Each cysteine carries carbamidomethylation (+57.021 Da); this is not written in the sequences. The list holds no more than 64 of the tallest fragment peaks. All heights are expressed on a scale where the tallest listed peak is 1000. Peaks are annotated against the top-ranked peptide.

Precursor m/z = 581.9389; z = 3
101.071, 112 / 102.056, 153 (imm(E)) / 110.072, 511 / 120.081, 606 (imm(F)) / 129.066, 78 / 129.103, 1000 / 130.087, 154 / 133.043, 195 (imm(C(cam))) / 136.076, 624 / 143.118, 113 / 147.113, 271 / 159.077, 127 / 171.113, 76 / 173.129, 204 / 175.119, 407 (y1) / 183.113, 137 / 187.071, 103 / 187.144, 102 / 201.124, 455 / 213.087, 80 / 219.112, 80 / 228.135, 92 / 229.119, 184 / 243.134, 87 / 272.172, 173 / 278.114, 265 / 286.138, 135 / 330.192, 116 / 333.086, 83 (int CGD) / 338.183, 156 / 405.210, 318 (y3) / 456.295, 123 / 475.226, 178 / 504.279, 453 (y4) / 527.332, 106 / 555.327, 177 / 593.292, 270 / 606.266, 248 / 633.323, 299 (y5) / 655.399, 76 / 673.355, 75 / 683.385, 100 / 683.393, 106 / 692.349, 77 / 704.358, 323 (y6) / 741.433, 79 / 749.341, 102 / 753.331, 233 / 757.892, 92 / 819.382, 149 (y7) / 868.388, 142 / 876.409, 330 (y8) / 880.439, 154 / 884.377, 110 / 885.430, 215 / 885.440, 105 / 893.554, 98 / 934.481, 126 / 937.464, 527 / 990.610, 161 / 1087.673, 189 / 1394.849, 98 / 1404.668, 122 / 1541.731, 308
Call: VKDFFACGDAEVTER
P(correct): 0.99
Runners-up: none close
Mods: only the fixed ones
Chemical formula: C75H114N20O26S
Error: +0.9 ppm
Backbone bonds with an ion: 7 of 14
Source protein: Dynein heavy chain, putative (Tb03.27F10.490, Q57WX6)
Position in protein: 20-34
Neutral mass: 1742.795 Da

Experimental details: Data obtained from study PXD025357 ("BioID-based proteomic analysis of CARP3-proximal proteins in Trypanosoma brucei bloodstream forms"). The biological source of the sample is Trypanosoma brucei. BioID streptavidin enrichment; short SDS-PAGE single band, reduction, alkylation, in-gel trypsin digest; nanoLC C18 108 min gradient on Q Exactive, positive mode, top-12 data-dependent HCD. Recorded for this sample: material: cells; time: bloodstream form. The digest was prepared with trypsin. Instrument | Q Exactive. The peak lists were processed by MaxQuant, which moves fragments of known charge to their 1+ m/z.